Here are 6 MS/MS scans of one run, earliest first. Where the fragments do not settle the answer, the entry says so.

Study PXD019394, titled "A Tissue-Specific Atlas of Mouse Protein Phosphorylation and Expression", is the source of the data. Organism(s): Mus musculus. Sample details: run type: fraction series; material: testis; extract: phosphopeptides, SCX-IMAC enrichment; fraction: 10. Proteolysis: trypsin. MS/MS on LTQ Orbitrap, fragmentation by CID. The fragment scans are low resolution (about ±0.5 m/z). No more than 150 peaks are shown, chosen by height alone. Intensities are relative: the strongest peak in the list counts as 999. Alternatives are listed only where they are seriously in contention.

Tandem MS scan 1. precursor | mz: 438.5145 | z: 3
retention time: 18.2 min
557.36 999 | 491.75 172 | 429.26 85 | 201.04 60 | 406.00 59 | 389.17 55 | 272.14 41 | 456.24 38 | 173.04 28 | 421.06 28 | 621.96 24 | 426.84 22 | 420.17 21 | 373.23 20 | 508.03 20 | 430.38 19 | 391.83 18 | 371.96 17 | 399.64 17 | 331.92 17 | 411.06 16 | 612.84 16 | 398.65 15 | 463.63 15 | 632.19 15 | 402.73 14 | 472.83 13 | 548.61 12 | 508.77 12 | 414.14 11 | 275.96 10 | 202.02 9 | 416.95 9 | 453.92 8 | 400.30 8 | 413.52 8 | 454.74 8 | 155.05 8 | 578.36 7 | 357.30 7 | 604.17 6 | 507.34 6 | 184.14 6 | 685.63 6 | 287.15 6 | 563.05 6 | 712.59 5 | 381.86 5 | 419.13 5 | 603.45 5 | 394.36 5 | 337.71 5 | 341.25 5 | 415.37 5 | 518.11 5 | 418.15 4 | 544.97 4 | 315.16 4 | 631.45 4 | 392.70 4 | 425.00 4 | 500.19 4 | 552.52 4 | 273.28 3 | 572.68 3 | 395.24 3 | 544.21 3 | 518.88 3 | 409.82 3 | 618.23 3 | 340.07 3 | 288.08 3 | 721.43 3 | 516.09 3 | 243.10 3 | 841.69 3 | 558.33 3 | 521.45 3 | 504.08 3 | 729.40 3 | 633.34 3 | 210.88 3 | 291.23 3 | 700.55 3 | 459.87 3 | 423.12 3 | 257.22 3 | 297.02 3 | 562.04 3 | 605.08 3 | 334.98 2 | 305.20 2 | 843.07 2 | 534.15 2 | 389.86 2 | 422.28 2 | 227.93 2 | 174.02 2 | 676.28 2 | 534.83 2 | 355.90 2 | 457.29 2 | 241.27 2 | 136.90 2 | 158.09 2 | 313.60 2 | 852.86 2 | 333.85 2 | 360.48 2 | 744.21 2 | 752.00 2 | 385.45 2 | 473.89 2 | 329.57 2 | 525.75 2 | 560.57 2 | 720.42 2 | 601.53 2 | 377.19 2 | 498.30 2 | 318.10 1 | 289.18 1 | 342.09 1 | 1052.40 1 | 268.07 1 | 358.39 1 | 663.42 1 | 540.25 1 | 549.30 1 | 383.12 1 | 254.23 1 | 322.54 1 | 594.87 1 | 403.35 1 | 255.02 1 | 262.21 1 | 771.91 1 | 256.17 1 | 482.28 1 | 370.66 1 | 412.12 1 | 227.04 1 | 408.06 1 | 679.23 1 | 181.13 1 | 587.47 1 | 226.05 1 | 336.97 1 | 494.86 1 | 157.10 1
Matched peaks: {"272.14": "y2 +PR", "456.24": "y7²⁺", "491.75": "y8²⁺ +A", "557.36": "y9²⁺ +M", "621.96": "y10²⁺ +E", "201.04": "b2 +AE", "421.06": "y3-H2O", "508.03": "y9-H3PO4²⁺", "429.26": "b8-H2O²⁺", "173.04": "a2", "406.00": "precursor-H3PO4³⁺"}
Interpretation: AEMADSNRS(ph)PR
Match confidence: fairly confident, 90%
Other possibilities: AEMADS(ph)NRSPR (doubtful, 10%)

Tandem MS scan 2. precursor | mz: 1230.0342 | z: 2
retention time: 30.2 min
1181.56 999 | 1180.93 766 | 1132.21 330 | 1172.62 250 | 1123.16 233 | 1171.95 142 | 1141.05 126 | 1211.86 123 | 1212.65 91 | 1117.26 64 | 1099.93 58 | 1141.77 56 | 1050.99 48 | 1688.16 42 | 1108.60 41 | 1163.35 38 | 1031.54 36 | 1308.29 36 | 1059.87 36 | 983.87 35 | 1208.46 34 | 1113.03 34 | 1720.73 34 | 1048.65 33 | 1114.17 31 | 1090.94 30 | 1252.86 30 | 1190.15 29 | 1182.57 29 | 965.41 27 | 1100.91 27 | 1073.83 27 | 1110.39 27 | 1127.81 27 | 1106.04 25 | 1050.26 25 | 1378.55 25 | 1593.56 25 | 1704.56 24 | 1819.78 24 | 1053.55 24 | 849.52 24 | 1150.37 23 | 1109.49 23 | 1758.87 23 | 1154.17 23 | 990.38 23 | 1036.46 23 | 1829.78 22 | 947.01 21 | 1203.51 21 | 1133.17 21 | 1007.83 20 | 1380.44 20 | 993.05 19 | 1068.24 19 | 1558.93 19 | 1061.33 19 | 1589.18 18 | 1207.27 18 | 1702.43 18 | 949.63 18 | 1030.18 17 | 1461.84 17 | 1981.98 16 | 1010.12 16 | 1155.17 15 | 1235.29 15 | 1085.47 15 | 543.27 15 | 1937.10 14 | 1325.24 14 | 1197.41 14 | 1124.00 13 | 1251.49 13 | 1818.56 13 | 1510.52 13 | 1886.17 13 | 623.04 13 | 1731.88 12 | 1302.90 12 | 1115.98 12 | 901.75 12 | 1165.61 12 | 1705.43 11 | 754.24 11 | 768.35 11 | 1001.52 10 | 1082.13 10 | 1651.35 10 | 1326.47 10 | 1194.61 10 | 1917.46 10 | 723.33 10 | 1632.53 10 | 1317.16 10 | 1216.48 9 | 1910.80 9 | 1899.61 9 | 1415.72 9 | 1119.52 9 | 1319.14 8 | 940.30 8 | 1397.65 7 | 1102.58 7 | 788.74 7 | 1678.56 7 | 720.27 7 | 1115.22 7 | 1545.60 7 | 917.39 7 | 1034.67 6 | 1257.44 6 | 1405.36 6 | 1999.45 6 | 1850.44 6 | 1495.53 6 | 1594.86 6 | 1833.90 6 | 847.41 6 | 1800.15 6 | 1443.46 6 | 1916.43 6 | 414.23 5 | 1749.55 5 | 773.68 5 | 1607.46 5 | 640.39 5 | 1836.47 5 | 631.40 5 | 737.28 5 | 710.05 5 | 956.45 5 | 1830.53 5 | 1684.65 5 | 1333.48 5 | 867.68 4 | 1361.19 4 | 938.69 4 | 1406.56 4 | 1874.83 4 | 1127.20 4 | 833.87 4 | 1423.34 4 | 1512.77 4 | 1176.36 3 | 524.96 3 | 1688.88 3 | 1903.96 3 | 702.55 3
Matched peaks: {"1110.39": "y10", "1593.56": "y15", "965.41": "b8", "1036.46": "b9 +A", "1117.26": "y21-H3PO4²⁺", "768.35": "b7-H3PO4", "849.52": "b7-NH3", "1180.93": "precursor-H3PO4²⁺"}
Interpretation: KSS(ph)PKEEVASEPEEAAS(ph)PTTPK
Match confidence: tentative, 55%
Other possibilities: KS(ph)SPKEEVASEPEEAAS(ph)PTTPK (doubtful, 15%); KSS(ph)PKEEVAS(ph)EPEEAASPTTPK (doubtful, 10%); KSS(ph)PKEEVASEPEEAASPTT(ph)PK (doubtful, 5%)

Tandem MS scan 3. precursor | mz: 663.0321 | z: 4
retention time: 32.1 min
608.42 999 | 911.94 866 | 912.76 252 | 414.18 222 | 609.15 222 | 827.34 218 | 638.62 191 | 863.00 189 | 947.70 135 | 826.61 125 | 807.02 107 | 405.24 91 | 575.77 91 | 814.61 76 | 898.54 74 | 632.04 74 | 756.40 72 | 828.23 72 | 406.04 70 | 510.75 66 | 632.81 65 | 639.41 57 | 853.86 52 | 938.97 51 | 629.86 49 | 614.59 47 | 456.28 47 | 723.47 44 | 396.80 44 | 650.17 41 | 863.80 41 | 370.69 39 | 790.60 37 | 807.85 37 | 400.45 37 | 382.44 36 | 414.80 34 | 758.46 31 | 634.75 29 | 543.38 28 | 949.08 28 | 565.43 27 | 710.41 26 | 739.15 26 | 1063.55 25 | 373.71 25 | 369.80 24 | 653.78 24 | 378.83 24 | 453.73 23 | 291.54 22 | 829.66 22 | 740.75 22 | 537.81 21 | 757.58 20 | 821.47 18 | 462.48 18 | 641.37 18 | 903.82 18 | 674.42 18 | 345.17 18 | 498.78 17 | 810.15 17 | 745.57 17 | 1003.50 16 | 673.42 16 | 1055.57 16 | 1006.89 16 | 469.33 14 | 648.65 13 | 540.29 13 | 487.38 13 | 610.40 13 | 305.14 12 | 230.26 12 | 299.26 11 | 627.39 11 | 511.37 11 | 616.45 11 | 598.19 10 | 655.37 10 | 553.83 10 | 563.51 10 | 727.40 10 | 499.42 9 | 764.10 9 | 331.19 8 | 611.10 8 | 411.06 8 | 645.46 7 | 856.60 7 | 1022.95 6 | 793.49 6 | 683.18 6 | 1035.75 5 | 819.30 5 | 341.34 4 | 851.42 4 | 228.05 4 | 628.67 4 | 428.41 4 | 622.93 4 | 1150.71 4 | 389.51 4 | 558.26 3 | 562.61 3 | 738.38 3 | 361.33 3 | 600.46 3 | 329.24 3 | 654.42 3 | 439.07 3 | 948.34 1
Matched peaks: {"723.47": "y13²⁺", "807.02": "y14²⁺ +S(ph)", "911.94": "y16²⁺ +PL", "608.42": "y16³⁺", "947.70": "y17²⁺ +A", "826.61": "y22³⁺", "756.40": "b7", "827.34": "b8 +A", "414.18": "b8²⁺", "898.54": "y17-H3PO4²⁺", "1063.55": "y20-H3PO4²⁺", "609.15": "b6-H2O", "405.24": "b8-H2O²⁺", "575.77": "y16-H3PO4³⁺ or y15³⁺", "638.62": "precursor-H3PO4⁴⁺", "757.58": "b7 iso1", "828.23": "b8 iso1"}
Interpretation: TARPNSEAPLS(ph)GS(ph)EDADDSNKLSK
Match confidence: doubtful, 30%
Other possibilities: TARPNSEAPLS(ph)GSEDADDSNKLS(ph)K (doubtful, 25%); TARPNSEAPLS(ph)GSEDADDS(ph)NKLSK (doubtful, 20%); TARPNSEAPLSGSEDADDS(ph)NKLS(ph)K (doubtful, 10%)

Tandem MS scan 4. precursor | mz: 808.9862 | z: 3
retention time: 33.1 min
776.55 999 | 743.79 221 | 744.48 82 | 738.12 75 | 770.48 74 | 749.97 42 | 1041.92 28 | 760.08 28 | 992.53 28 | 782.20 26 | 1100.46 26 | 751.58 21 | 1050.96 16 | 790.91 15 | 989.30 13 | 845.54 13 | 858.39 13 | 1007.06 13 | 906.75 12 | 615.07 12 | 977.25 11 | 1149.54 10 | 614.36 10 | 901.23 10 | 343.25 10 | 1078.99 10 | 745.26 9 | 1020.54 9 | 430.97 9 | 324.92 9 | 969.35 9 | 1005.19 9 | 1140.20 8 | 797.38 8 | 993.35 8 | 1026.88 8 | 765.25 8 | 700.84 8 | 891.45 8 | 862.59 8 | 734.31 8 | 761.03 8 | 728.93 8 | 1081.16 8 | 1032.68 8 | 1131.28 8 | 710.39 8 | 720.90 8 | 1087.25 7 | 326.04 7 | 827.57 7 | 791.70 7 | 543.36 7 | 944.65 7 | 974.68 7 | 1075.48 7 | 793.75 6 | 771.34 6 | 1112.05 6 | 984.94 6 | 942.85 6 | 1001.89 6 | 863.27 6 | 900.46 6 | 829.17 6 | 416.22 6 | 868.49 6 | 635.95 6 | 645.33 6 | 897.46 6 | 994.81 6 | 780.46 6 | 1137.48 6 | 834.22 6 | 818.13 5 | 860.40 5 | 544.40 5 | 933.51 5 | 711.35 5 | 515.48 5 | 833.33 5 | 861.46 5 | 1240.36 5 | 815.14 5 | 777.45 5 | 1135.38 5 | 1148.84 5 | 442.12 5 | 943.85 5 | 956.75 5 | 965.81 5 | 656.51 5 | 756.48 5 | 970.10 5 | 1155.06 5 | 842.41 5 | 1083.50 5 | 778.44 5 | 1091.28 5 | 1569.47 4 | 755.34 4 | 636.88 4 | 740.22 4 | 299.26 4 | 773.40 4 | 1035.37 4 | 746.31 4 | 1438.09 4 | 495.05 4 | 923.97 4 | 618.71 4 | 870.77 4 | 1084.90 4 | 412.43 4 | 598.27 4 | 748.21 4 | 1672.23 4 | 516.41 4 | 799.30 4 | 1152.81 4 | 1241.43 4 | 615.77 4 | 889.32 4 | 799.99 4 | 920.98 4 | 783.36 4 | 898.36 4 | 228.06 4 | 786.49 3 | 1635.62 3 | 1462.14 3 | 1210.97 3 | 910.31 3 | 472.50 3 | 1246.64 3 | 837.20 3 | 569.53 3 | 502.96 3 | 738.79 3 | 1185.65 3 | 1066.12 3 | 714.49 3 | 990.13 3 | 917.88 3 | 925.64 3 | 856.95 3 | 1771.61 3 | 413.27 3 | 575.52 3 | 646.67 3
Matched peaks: {"1041.92": "y16²⁺", "776.55": "precursor-H3PO4³⁺"}
Interpretation: RADSES(ph)EEDEQES(ph)EEVRLK
Match confidence: doubtful, 20%
Other possibilities: RADS(ph)ESEEDEQES(ph)EEVRLK (doubtful, 20%); RADS(ph)ES(ph)EEDEQESEEVRLK (doubtful, 15%)

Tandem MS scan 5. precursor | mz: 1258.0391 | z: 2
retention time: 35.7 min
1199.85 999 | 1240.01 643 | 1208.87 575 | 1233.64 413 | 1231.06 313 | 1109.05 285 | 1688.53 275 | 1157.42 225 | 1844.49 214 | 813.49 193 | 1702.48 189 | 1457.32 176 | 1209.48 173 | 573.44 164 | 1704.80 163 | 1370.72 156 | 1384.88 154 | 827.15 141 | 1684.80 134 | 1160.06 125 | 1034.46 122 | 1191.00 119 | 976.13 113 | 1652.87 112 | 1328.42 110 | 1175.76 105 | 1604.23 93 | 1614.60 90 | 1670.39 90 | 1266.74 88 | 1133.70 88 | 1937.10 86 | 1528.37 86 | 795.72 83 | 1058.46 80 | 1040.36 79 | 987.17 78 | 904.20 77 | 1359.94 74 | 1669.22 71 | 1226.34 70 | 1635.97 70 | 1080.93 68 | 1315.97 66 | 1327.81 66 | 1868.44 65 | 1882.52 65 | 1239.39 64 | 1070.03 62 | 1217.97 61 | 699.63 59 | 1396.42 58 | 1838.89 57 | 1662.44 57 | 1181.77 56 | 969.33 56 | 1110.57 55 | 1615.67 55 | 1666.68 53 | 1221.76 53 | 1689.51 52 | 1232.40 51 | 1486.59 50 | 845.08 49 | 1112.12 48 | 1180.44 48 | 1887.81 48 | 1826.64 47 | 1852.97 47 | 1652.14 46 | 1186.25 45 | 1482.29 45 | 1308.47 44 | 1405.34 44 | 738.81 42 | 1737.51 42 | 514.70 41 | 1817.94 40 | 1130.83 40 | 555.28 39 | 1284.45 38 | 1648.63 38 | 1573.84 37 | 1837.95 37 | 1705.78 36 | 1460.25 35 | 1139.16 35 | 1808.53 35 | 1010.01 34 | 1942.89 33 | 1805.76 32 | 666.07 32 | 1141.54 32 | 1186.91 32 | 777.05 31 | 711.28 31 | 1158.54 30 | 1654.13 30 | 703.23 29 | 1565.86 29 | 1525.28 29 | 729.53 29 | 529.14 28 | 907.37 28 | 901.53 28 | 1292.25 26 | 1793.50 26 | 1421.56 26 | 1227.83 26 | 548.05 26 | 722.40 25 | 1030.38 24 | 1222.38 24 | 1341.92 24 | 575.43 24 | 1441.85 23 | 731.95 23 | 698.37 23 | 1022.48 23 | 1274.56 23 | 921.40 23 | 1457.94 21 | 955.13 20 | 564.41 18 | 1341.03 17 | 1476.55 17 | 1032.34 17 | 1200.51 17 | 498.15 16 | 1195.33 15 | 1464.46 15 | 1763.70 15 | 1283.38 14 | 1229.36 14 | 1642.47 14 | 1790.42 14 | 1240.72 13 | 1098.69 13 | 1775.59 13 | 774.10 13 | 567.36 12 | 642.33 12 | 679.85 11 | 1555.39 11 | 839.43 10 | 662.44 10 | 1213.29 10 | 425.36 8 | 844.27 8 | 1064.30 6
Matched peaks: {"573.44": "y5", "827.15": "y7 +SS(ph)", "1231.06": "y11", "1457.32": "y13 +PE", "1528.37": "y14 +A", "1702.48": "y16 +SS", "987.17": "b10", "1058.46": "b11 +A", "1284.45": "b13 +PE", "1486.59": "b15 +TT", "1688.53": "b17 +SD", "1775.59": "b18 +S", "844.27": "y8-H3PO4", "1032.34": "y10-H3PO4", "969.33": "b10-H2O", "1040.36": "b11-H2O", "1670.39": "b17-H2O", "1844.49": "b19-H3PO4", "1030.38": "a11", "1208.87": "precursor-H3PO4²⁺", "1689.51": "b17 iso1"}
Interpretation: HTGMASIDSSAPETTSDSS(ph)PTLSR
Match confidence: fairly confident, 90%
Other possibilities: HTGMASIDSSAPETTSDS(ph)SPTLSR (doubtful, 5%)

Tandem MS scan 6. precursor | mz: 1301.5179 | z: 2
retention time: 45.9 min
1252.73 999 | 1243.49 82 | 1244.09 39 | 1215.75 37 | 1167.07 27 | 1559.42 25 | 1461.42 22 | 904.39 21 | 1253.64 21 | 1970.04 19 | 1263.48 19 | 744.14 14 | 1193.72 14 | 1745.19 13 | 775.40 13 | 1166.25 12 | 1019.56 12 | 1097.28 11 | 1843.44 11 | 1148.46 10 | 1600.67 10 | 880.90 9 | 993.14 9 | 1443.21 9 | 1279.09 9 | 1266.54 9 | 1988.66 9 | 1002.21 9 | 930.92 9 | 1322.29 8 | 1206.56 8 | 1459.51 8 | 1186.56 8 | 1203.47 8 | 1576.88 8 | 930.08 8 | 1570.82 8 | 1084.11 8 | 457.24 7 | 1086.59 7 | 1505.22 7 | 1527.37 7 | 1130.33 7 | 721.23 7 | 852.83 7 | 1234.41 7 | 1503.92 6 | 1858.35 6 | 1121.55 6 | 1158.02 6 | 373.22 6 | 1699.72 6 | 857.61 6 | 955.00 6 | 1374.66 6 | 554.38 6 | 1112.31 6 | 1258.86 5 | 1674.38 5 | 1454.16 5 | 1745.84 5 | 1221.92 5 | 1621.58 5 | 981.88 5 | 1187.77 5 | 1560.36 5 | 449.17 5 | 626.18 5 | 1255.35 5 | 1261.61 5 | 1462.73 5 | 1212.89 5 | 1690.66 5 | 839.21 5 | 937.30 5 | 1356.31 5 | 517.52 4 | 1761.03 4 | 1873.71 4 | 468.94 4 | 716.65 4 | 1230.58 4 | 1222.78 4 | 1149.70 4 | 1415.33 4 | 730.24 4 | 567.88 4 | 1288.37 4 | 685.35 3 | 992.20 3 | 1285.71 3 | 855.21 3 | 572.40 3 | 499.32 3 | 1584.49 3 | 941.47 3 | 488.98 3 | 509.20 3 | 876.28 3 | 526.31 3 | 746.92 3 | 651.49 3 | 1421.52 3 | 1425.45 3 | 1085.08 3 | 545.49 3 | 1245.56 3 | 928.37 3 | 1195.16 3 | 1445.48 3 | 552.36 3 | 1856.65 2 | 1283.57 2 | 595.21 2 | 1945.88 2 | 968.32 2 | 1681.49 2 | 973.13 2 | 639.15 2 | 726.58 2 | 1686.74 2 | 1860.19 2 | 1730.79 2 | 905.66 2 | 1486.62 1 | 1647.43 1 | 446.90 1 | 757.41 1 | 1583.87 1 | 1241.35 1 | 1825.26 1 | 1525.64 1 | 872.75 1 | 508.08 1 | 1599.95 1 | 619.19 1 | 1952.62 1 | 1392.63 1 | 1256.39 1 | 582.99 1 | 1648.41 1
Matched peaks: {"904.39": "y7", "1559.42": "y12", "1215.75": "y20²⁺", "1461.42": "y12-H3PO4", "1252.73": "precursor-H3PO4²⁺", "1560.36": "y12 iso1"}
Interpretation: GDSIEEILADS(ph)EDEDEEEERGR
Match confidence: leaning, 80%
Other possibilities: GDS(ph)IEEILADSEDEDEEEERGR (doubtful, 10%)